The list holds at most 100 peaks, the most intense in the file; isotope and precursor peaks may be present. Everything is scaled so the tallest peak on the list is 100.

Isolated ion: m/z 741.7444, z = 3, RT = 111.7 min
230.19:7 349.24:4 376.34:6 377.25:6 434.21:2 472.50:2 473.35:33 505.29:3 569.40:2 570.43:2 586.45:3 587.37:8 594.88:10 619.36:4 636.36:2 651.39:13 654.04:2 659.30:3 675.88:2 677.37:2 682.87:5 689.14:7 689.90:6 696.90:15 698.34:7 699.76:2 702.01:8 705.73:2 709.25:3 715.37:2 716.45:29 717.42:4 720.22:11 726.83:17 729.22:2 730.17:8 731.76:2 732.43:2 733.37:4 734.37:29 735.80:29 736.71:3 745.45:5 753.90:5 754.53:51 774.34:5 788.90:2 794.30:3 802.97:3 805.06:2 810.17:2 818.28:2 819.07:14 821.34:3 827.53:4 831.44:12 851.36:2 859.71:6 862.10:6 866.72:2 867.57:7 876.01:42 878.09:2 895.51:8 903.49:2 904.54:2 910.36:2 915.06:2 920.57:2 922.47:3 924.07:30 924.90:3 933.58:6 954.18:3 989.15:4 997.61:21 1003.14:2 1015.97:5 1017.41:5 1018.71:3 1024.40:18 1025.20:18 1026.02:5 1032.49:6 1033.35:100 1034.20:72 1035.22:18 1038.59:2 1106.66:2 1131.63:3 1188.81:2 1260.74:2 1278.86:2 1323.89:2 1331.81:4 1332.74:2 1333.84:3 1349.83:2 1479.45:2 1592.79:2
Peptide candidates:
1. [TMT6plex]-FGANDSTLK[TMT6plex]DENPK[TMT6plex] (prob. 0.99)
Modifications: a TMT 6/10/11-plex tag on the N-terminus, a TMT 6/10/11-plex tag on K9 and a TMT 6/10/11-plex tag on K14
Explained intensity: 44%
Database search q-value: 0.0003
Protein: Isoamyl acetate-hydrolyzing esterase 1 homolog (Iah1, Q711G3)
Termini: one end was not made by the enzyme
Residues the ladder does not order: none
Assigned peaks: 349.24 is a(1); 376.34 is y(1); 377.25 is b(1); 434.21 is b(2); 473.35 is y(2); 505.29 is b(3); 570.43 is y(3)-NH3; 587.37 is y(3); 594.88 is y(6)++; 619.36 is b(4); 651.39 is y(7)++; 696.90 is b(9)++; 698.34 is y(4)-H2O; 702.01 is y(8)++; 716.45 is y(4); 734.37 is b(5); 735.80 is parent-H2O+++; 754.53 is b(10)++; 802.97 is y(10)++; 819.07 is b(11)++; 821.34 is b(6); 831.44 is y(5); 876.01 is b(12)++; 895.51 is y(12)++; 922.47 is b(7); 924.07 is y(13)++

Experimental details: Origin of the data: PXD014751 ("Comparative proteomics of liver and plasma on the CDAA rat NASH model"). Taxonomy: Rattus norvegicus. Conditions of this sample: strain: Han Wistar (RjHan:WI); time: 12 weeks on diet; diet: CDAA and CSAA animals mixed in one TMT plex. The peptides come from proteins digested with trypsin. These are CID spectra acquired on Orbitrap Fusion Lumos. Fragment m/z values are accurate only to about 0.5.